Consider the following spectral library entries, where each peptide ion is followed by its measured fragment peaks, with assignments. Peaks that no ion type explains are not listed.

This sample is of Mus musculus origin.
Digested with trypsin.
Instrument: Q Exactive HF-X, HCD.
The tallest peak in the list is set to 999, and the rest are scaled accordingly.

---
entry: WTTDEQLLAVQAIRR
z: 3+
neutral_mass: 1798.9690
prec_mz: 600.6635
mzs: [159.092,175.119,199.181,227.176,407.258,463.800,520.342,584.371,648.891,706.406,756.929,807.453,909.573,1022.644]
intensities: [812,371,574,381,77,122,168,256,446,301,999,656,56,21]
label: ["imm(W)","y1","internal LL-CO","internal LL","y7++","y8++","y9++","y10++","y11++","y12++","y13++","y14++","y8-NH3","y9-NH3"]
Certainty: 99%

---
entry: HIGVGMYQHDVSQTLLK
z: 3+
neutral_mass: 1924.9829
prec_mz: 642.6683
mzs: [136.076,147.113,223.155,251.150,260.197,373.281,407.239,464.260,520.793,569.760,595.302,758.364,768.352,788.488,838.423,886.427,903.515,1040.574,1168.622]
intensities: [819,345,999,487,210,42,67,35,75,125,169,107,160,116,244,157,205,216,37]
label: ["imm(Y)","y1","a2","b2","y2","y3","b4","b5","y9++","b10++","b6","b7","b14-H2O++","y7","y15++","b8","y8","y9","y10"]
Certainty: 99%

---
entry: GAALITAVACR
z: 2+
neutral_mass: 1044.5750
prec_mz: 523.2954
mzs: [86.097,129.066,175.119,200.103,285.192,313.187,332.139,349.165,448.233,519.271,620.319,715.392,733.403,846.486,917.522]
intensities: [999,305,306,998,300,364,63,100,163,248,973,38,687,100,41]
label: ["imm(L/I)","b2","y1","b3","a4","b4","y3-NH3","y3","y4","y5","y6","y7-H2O","y7","y8","y9"]
Certainty: 99%

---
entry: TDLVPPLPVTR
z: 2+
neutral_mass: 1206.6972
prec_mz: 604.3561
mzs: [86.097,175.119,217.080,330.165,390.242,472.288,585.366,682.423,779.476,878.546]
intensities: [899,440,288,552,594,99,18,144,999,31]
label: ["imm(L/I)","y1","b2","b3","y7++","y4","y5","y6","y7","y8"]
Certainty: 99%